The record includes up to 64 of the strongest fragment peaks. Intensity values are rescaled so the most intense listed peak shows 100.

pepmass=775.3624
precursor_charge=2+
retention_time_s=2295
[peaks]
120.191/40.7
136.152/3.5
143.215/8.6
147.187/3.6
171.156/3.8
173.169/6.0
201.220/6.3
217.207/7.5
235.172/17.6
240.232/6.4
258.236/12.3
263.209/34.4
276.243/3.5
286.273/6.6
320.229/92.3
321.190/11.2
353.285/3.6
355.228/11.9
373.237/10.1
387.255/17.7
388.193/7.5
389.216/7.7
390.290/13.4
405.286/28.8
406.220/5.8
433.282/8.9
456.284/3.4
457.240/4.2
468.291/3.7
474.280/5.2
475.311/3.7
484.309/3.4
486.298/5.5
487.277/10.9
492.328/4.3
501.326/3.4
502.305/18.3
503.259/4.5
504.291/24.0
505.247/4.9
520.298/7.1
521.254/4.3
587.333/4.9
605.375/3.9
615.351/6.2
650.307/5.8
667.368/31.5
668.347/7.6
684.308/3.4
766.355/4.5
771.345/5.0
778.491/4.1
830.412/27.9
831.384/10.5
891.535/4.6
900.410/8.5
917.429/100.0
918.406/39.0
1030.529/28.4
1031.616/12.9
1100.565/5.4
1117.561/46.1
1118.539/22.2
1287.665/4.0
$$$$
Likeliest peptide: FDGLSISYYNNEK, 60%
Precursor neutral mass: 1548.710 Da
Annotation: 766.355 precursor-H2O++

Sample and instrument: Sample details: run type: standard. Fragmentation = HCD. The peptides are synthetic standards.